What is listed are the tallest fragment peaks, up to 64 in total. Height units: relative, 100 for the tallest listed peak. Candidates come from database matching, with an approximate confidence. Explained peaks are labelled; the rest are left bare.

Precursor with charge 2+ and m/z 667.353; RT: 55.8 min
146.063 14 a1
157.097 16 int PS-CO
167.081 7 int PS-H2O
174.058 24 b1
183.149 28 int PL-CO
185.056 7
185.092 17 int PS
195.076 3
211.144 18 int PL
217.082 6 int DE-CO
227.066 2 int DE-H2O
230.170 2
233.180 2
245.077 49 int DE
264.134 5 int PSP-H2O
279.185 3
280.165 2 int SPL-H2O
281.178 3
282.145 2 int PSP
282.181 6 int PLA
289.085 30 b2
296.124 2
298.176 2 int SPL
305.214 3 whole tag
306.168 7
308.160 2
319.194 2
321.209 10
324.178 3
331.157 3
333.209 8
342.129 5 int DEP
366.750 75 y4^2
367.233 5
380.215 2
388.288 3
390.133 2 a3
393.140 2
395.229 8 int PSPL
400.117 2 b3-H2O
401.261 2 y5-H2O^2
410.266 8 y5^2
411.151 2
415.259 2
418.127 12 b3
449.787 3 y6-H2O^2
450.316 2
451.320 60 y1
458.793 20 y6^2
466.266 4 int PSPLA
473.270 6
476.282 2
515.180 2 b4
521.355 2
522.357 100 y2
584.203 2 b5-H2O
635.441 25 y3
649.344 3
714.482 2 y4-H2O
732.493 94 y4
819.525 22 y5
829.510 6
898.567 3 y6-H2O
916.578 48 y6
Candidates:
  [Acetyl]-MDEPSPLAK[TMTpro] [firm, 99%]
Calculated mass: 1332.6920 Da
Share of listed intensity explained: 88%
Bonds covered: 8 of 8
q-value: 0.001
Source protein: Acetyl-CoA carboxylase 1 (Acaca, Q5SWU9)
Location: 1-9
Protein's organism: Mus musculus
Residues whose order the peaks leave open: none

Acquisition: The specimen is from Mus musculus. Conditions of this sample: extract: streptavidin-enriched biotinylated proteins; fraction: fraction 1. Peptides were generated by digestion with trypsin. Fragmented by HCD.